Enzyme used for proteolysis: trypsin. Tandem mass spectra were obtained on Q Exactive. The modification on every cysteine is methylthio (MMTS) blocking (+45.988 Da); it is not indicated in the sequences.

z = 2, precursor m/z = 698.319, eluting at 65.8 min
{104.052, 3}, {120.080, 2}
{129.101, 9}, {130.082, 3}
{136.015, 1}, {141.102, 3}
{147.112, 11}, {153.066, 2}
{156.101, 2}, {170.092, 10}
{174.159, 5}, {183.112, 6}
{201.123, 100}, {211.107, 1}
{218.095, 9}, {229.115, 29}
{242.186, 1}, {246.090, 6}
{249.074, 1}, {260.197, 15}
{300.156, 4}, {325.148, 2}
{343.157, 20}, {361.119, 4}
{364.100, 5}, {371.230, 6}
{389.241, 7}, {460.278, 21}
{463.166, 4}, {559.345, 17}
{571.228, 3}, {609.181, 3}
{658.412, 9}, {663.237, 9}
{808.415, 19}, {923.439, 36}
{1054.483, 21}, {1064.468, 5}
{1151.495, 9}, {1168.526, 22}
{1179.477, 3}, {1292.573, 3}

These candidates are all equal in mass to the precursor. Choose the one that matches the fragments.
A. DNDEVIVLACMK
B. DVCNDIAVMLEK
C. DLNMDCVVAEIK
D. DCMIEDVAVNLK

DLNMDCVVAEIK (C). Matches (b and y ions) = 1 for A, 3 for B, 8 for C and 2 for D.

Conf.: 0.99
Peak annotations: {"immonium M": 104.052, "y1-H2O": 129.101, "y1": 147.112, "a2": 201.123, "b2-H2O": 211.107, "int. NM-CO": 218.095, "b2": 229.115, "y2-H2O": 242.186, "int. NM": 246.090, "int. CV": 249.074, "y2": 260.197, "int. VAE": 300.156, "b3-H2O": 325.148, "b3": 343.157, "int. NMD": 361.119, "int. DCV": 364.100, "y3-H2O": 371.230, "y3": 389.241, "y4": 460.278, "int. DCVV": 463.166, "y5": 559.345, "b5-H2O": 571.228, "y6": 658.412}